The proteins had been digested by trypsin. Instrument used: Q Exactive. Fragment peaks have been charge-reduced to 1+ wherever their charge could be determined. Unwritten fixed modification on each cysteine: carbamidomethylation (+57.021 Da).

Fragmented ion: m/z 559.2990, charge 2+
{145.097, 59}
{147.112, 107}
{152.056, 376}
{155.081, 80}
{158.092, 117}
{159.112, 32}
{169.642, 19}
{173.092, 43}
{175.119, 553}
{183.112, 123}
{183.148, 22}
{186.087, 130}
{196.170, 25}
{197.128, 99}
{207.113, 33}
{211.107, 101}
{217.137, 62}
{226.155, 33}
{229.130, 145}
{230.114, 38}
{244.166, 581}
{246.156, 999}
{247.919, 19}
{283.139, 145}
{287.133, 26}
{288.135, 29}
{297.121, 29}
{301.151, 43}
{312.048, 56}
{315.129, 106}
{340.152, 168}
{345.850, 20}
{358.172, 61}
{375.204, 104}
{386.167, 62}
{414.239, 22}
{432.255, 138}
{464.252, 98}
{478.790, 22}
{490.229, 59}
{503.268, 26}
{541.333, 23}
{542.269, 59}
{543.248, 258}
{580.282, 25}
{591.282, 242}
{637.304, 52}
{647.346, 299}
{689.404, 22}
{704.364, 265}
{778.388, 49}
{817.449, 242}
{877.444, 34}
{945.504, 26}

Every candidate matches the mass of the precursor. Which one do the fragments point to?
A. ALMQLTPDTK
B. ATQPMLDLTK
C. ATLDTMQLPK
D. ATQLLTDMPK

Chosen: D (ATQLLTDMPK).

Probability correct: 99%
Identified fragments: a2 145.097, y1 147.112, b2-H2O 155.081, b2 173.092, y2-H2O 226.155, y2 244.166, b3-H2O 283.139, y5-H2O 2+ 287.133, b3 301.151, y3 375.204, b4 414.239, y8-H2O 2+ 464.252, y4 490.229, y5 591.282, y6 704.364, y7 817.449, y8 945.504